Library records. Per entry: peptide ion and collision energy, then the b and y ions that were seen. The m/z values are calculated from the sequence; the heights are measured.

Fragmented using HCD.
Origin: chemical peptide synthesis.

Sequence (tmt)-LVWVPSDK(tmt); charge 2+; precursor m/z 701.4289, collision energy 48
343.254 100 b(1)
376.276 28 y(1)
442.323 50 b(2)
491.303 4 y(2)
578.335 5 y(3)
628.402 9 b(3)
675.387 13 y(4)
774.456 2 y(5)

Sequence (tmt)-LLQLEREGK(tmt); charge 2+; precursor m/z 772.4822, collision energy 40
343.254 100 b(1)
359.724 12 y(4) 2+
376.276 24 y(1)
424.245 3 y(5) 2+
433.297 39 y(2)
456.338 58 b(2)
480.787 3 y(6) 2+
491.816 3 b(6) 2+
544.817 5 y(7) 2+
562.340 28 y(3)
584.397 91 b(3)
584.848 3 b(8) 2+
601.359 6 y(8) 2+
697.481 30 b(4)
718.441 23 y(4)
826.524 33 b(5)
847.484 8 y(5)
960.568 12 y(6)
982.625 10 b(6)
1088.626 16 y(7)
1111.667 4 b(7)
1168.689 4 b(8)
1201.710 31 y(8)

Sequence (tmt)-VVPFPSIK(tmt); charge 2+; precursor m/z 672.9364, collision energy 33
329.239 55 b(1)
337.226 5 y(4) 2+
376.276 16 y(1)
410.760 2 y(5) 2+
428.307 100 b(2)
459.287 2 y(6) 2+
489.360 4 y(2)
508.821 8 y(7) 2+
525.360 2 b(3)
576.392 2 y(3)
672.428 88 b(4)
673.445 66 y(4)
820.513 6 y(5)
856.513 2 b(6)
917.566 88 y(6)
969.597 3 b(7)
1016.634 19 y(7)

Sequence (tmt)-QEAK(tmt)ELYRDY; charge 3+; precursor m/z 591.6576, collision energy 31
182.081 10 y(1)
297.108 14 y(2)
358.229 17 b(1)
458.287 26 b(4) 2+
487.271 29 b(2)
522.808 79 b(5) 2+
558.308 19 b(3)
579.350 100 b(6) 2+
608.332 9 y(7) 2+
616.273 10 y(4)
643.851 49 y(8) 2+
660.882 55 b(7) 2+
708.372 41 y(9) 2+
729.357 29 y(5)
858.399 9 y(6)

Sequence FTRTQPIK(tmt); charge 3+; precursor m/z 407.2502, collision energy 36
249.123 2 b(2)
293.710 4 y(3) 2+
317.669 2 b(5) 2+
376.276 100 y(1)
405.224 5 b(3)
408.263 2 y(5) 2+
486.314 5 y(6) 2+
489.360 28 y(2)
506.272 6 b(4)
536.837 12 y(7) 2+
586.413 18 y(3)
634.331 28 b(5)
815.519 2 y(5)

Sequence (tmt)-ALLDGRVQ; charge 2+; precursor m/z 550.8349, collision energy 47
147.076 39 y(1)
246.145 23 y(2)
301.207 62 b(1)
402.246 5 y(3)
414.291 77 b(2)
428.266 21 b(6) 2+
459.267 100 y(4)
527.375 32 b(3)
574.294 6 y(5)
642.402 60 b(4)
687.378 7 y(6)
699.424 16 b(5)
800.462 8 y(7)

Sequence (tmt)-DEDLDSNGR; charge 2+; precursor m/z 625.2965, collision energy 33
175.119 22 y(1)
232.140 7 y(2)
345.197 12 b(1)
433.215 100 y(4)
474.240 8 b(2)
589.267 60 b(3)
661.326 42 y(6)
702.351 13 b(4)
817.378 89 b(5)
904.410 6 b(6)
905.396 17 y(8)
1018.453 7 b(7)
1075.474 10 b(8)